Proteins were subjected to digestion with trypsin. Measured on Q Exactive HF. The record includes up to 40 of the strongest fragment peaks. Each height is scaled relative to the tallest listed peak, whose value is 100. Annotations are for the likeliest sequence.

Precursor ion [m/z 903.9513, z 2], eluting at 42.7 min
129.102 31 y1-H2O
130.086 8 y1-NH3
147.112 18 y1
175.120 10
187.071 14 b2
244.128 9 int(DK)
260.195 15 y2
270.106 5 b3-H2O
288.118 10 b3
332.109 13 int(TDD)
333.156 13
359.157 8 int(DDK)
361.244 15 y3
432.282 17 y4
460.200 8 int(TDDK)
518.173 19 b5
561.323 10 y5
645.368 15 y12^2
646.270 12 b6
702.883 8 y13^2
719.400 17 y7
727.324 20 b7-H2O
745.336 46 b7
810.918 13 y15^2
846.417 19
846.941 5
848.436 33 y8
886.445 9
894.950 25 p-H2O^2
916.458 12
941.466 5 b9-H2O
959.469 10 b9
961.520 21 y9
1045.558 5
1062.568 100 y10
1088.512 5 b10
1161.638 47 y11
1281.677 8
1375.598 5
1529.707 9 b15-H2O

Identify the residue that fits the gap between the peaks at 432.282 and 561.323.
The spacing comes out at 129.041. That corresponds to glutamate (E), residue mass 129.043.

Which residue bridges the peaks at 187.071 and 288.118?
With a residue mass of 101.048, threonine (T) matches the gap of 101.047.

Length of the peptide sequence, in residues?
17 amino acid residues.

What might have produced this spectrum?
DATDDKVTIESAEATLK - 99%

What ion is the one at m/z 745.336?
The signal at m/z 745.336 is annotated b7: the first 7 residues (DATDDKV), charge 1+.

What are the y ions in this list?
y1, y2, y3, y4, y5, y7, y8, y9, y10, y11, y12, y13 and y15.

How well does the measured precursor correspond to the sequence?
Expected m/z 903.9520; deviation -0.8 ppm.